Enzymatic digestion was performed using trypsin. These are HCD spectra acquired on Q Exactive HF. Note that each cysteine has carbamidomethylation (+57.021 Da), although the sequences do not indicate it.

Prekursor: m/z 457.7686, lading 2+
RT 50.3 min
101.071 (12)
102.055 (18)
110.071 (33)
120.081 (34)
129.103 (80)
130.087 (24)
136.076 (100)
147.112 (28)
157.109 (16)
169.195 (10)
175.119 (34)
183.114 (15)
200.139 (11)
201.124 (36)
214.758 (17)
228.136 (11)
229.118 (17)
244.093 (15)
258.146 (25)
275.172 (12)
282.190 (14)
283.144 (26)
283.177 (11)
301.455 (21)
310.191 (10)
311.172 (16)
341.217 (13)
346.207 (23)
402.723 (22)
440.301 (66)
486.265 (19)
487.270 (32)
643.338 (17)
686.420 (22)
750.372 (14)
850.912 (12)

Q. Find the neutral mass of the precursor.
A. It comes to 913.523 Da, via (m/z − 1.00728) × 2.

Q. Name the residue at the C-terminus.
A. The residue is lysine (K).

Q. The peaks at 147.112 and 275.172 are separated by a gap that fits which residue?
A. A difference of 128.060 is observed; it matches glutamine (Q), residue mass 128.059.

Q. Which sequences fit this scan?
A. VENLIAQK (confidence 95%)

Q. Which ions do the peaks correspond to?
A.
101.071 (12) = imm. Q
102.055 (18) = imm. E
110.071 (33) = none
120.081 (34) = none
129.103 (80) = y1-H2O
130.087 (24) = y1-NH3
136.076 (100) = none
147.112 (28) = y1
157.109 (16) = none
169.195 (10) = none
175.119 (34) = none
183.114 (15) = none
200.139 (11) = none
201.124 (36) = a2
214.758 (17) = none
228.136 (11) = none
229.118 (17) = b2
244.093 (15) = none
258.146 (25) = y2-NH3
275.172 (12) = y2
282.190 (14) = none
283.144 (26) = none
283.177 (11) = none
301.455 (21) = none
310.191 (10) = none
311.172 (16) = none
341.217 (13) = int NLI
346.207 (23) = y3
402.723 (22) = none
440.301 (66) = none
486.265 (19) = none
487.270 (32) = none
643.338 (17) = none
686.420 (22) = y6
750.372 (14) = none
850.912 (12) = none

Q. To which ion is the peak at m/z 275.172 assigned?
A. That's y2 at m/z 275.172, in other words the last 2 residues (QK), charge 1+.

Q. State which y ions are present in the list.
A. y1, y2, y3 and y6.

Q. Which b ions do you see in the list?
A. b2.